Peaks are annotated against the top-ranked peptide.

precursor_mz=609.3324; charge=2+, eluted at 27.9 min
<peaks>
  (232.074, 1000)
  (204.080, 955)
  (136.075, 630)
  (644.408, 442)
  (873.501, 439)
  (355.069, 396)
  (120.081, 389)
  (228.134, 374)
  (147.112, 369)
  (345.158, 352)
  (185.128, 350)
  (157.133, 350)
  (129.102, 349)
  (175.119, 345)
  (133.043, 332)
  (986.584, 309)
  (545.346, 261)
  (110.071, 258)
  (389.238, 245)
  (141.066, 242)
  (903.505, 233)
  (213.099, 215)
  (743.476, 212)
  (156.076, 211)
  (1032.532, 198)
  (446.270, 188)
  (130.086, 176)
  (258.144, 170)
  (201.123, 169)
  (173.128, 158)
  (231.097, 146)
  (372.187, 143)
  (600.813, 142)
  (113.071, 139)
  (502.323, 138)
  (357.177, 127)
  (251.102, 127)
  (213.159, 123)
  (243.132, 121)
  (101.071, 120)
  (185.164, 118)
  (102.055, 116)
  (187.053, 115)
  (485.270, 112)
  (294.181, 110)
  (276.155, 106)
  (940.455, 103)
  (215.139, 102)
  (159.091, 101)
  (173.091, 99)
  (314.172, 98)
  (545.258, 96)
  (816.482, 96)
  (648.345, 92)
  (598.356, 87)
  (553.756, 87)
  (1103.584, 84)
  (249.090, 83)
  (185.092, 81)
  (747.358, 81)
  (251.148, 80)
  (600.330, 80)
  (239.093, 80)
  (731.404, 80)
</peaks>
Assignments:
| m/z | ion |
|---|---|
| 147.11 | y1 |
| 276.16 | y2 |
| 389.24 | y3 |
| 502.32 | y4 |
| 816.48 | y7 |
| 873.50 | y8 |
| 986.58 | y9 |
| 232.07 | b2 |
| 345.16 | b3 |
| 129.10 | y1-18 |
| 130.09 | y1-17 |
| 258.14 | y2-18 |
| 133.04 | a1 |
| 204.08 | a2 |
| 600.33 | prec-18^2 |
| 600.81 | prec-17^2 |
| 372.19 | int GSQV |
| 101.07 | imm. Q |
| 102.06 | imm. E |
Best hit: C[Carbamidomethyl]ALGSQVILEK, probability 99%
Mods: carbamidomethylation on C1; Calculated mass: 1216.6486 Da; Share of listed intensity explained: 40%; Bond coverage: 7 of 10; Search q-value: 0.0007; Neutral mass: 1216.650 Da; Stretches of unproven order: C1-A2, S5-V7

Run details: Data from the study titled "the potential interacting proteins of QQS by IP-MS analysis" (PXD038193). Sampled organism(s): Arabidopsis thaliana. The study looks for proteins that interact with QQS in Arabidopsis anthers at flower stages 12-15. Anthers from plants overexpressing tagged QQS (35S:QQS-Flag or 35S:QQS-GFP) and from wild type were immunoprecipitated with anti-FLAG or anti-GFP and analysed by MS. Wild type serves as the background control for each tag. Sample conditions: material: anthers; time: flower stage 12-15; genotype: QQS overexpression (35S:QQS-Flag); extract: anti-FLAG immunoprecipitation. Protein cleavage by trypsin. How were the spectra acquired? On LTQ, using HCD.